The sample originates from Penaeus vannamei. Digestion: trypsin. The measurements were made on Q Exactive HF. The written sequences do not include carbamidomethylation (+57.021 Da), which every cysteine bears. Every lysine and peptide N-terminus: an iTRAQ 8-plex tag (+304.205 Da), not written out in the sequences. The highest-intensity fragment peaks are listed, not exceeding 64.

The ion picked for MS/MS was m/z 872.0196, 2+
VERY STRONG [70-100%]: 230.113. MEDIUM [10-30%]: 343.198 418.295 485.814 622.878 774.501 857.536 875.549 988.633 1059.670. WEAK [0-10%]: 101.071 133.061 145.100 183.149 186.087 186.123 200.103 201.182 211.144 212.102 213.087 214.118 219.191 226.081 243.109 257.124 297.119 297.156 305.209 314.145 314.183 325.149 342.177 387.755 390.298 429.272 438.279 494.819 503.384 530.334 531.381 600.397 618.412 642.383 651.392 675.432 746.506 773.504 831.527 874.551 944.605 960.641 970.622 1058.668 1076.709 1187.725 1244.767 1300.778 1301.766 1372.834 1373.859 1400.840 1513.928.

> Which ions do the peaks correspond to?
133.061 -> y1 | 230.113 -> y2 | 343.198 -> y3 | 418.295 -> b1 | 531.381 -> b2 | 618.412 -> b3 | 675.432 -> b4 | 774.501 -> b5 | 875.549 -> b6 | 988.633 -> b7 | 1059.670 -> b8 | 1187.725 -> b9 | 1301.766 -> b11 | 1400.840 -> b12 | 1513.928 -> b13 | 212.102 -> y2-18 | 213.087 -> y2-17 | 600.397 -> b3-18 | 857.536 -> b6-18 | 970.622 -> b7-18 | 390.298 -> a1 | 503.384 -> a2 | 746.506 -> a5 | 960.641 -> a7 | 183.149 -> internal-LP-28 | 186.087 -> internal-QG | 200.103 -> internal-AQ | 211.144 -> internal-LP | 214.118 -> internal-GGV | 243.109 -> internal-QGG | 257.124 -> internal-AQG | 314.145 -> internal-AQGG | 342.177 -> internal-QGGV | 101.071 -> immonium Q

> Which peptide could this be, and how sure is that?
{"LLSGVTIAQGGVLPN": "confident, 99%"}

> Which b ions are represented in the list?
b1, b2, b3, b4, b5, b6, b7, b8, b9, b11, b12 and b13.